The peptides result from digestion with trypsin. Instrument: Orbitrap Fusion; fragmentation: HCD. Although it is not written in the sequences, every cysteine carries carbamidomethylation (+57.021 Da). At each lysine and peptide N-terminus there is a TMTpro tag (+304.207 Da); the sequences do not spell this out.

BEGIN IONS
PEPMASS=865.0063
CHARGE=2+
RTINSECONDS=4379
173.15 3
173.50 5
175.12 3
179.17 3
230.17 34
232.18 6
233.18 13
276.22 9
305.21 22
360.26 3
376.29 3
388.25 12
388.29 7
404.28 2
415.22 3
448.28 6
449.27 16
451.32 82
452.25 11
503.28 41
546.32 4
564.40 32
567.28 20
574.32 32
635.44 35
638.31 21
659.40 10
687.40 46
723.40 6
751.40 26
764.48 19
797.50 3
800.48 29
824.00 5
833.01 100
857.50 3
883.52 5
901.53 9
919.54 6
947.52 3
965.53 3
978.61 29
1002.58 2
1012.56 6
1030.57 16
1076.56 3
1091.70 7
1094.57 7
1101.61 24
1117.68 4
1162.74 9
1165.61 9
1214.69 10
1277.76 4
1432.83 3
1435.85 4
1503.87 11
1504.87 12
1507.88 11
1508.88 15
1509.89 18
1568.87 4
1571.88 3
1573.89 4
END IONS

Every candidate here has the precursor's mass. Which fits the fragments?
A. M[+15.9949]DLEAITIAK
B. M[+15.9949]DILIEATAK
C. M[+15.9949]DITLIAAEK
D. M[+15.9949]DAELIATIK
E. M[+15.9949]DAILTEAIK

M[+15.9949]DAILTEAIK, choice E. Totals of matched b and y ions: 7 for A, 5 for B, 5 for C, 9 for D and 15 for E.

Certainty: 99%
Peak identities: {"cleaved tag": 305.21, "internal LTEA": 415.22, "y1+": 451.32, "b1+": 452.25, "b2-CH4SO+": 503.28, "y2+": 564.40, "b2+": 567.28, "b3-CH4SO+": 574.32, "y3+": 635.44, "b3+": 638.31, "b4-CH4SO+": 687.40, "a4+": 723.40, "b4+": 751.40, "y4+": 764.48, "b5-CH4SO+": 800.48, "parent-CH4SO++": 833.01, "b6-CH4SO+": 901.53, "b6-H2O+": 947.52, "b6+": 965.53, "y6+": 978.61, "b7-CH4SO+": 1030.57, "b7-H2O+": 1076.56, "y7+": 1091.70, "b7+": 1094.57, "b8-CH4SO+": 1101.61, "y8+": 1162.74, "b8+": 1165.61, "b9-CH4SO+": 1214.69, "y9+": 1277.76}